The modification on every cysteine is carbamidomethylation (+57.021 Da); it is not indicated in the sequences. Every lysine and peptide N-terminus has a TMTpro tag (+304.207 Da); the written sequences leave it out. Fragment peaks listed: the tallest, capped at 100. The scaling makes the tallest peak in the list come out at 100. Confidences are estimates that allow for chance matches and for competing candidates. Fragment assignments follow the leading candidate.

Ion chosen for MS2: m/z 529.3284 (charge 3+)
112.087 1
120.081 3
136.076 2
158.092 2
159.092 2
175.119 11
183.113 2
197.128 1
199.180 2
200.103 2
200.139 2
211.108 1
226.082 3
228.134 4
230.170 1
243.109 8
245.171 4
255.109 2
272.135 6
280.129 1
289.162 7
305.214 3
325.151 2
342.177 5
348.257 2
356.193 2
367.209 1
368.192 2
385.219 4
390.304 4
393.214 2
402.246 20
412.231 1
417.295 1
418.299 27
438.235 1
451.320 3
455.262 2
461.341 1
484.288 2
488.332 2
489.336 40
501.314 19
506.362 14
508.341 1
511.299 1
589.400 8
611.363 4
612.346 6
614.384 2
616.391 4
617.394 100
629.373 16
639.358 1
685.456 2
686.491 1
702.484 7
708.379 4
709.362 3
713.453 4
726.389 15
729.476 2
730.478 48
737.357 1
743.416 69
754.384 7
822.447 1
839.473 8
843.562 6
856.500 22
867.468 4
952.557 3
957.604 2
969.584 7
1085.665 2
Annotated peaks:
ion	m/z
y1 +R	175.12
y2 +N	289.16
y3 +L	402.25
y4 +V	501.31
y5 +Q	629.37
y6 +N	743.42
y7 +L	856.50
y8 +L	969.58
b1 +L	418.30
b2 +A	489.34
b3 +Q	617.39
b4 +L	730.48
b5 +L	843.56
b6 +N	957.60
b7 +Q	1085.67
y1-NH3	158.09
y2-NH3	272.14
y3-NH3	385.22
y4-NH3	484.29
y5-NH3	612.35
y6-NH3	726.39
y7-NH3	839.47
y8-NH3	952.56
b4-NH3	713.45
a1	390.30
a2	461.34
a3	589.40
a4	702.48
internal AQ	200.10
internal LN-CO	200.14
internal LN	228.13
internal NQ	243.11
internal NQV	342.18
internal LNQ	356.19
internal LNQV	455.26
immonium R-NH3	112.09
intact tag	305.21
Match: LAQLLNQVLNR, probability 99%
PTMs: only the fixed ones
Calculated mass: 1584.9636 Da
Precursor mass error: -0.2 ppm
Explained intensity: 84%
Cleavages seen: 10 of 10
Protein match: E3 ubiquitin-protein ligase RNF123 (Rnf123, D3ZXK7)
Location: 1115-1125
Taxon: Rattus norvegicus
Order not fixed by the main ion series: none

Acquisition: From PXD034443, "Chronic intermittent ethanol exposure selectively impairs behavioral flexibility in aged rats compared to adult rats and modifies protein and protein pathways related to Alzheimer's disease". This sample is of Rattus norvegicus origin. Proteolysis was carried out with trypsin. The instrument used was Q Exactive HF.